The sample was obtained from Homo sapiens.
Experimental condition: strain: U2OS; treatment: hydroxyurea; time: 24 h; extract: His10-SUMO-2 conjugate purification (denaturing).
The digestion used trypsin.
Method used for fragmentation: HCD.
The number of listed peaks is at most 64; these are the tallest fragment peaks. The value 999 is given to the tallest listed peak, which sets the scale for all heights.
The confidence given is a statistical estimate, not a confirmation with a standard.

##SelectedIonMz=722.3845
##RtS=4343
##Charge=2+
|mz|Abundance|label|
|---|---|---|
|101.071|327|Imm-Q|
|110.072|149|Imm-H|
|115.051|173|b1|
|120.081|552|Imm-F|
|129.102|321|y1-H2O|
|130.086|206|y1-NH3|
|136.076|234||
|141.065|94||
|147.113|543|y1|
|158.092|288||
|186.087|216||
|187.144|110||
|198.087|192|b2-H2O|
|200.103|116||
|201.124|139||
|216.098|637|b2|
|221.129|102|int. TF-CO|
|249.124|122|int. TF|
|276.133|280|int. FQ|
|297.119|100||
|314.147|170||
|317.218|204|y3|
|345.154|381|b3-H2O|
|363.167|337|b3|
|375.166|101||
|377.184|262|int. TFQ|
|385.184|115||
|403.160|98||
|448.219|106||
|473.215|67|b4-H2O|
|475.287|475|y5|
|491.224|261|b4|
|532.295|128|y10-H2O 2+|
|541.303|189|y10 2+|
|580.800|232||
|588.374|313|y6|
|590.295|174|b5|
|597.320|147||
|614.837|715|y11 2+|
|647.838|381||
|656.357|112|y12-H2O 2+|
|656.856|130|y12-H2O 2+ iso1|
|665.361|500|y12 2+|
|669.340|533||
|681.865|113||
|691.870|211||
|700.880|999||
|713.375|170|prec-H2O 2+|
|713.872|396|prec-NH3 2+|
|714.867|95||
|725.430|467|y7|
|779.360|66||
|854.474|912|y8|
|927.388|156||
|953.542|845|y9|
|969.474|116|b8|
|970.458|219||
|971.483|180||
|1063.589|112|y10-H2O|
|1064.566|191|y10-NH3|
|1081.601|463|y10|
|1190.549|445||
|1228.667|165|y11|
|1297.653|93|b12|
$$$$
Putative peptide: (carb)-ATFQVEHLGTGLK
Confidence in the match: 99%
Chemical formula: C64H102N18O20; Error: +1.8 ppm; Backbone bonds with an ion: 10 of 12; Source protein: MAX gene-associated protein (MGA, Q8IWI9); Protein positions: 2873-2885; Species: Homo sapiens; Stretches of unproven order: G9-T10, G11-L12